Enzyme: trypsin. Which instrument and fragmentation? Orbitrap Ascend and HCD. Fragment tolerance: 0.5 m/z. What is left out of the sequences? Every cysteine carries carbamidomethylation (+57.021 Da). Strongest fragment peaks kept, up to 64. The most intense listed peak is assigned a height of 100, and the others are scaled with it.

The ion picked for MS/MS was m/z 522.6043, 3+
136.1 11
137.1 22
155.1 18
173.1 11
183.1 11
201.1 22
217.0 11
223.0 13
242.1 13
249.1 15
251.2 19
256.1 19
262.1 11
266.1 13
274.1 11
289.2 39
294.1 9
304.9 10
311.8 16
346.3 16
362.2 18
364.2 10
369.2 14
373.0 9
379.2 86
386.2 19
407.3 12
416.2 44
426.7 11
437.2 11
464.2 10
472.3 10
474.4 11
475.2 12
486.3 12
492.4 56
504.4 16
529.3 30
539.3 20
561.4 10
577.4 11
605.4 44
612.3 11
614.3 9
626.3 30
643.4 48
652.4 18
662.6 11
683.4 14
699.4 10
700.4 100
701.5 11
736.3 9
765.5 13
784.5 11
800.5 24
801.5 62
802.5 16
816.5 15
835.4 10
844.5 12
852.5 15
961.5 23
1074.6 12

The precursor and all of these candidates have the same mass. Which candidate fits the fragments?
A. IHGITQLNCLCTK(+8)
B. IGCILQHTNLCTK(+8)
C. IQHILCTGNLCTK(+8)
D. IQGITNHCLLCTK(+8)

The answer is C. Matched b and y ions by option: 6 for A, 7 for B, 15 for C and 8 for D.

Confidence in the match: very high
Identified fragments:
ion	m/z
y1	155.1
y2	256.1
y3	416.2
y4	529.3
y5	643.4
y6	700.4
y7	801.5
y8	961.5
y9	1074.6
b2	242.1
b3	379.2
b4	492.4
b5	605.4
b6	765.5
y1-H2O	137.1
y5-NH3	626.3
y6-NH3	683.4
b3-NH3	362.2
b4-H2O	474.4
a5	577.4
y6 13C	701.5
y7 13C	802.5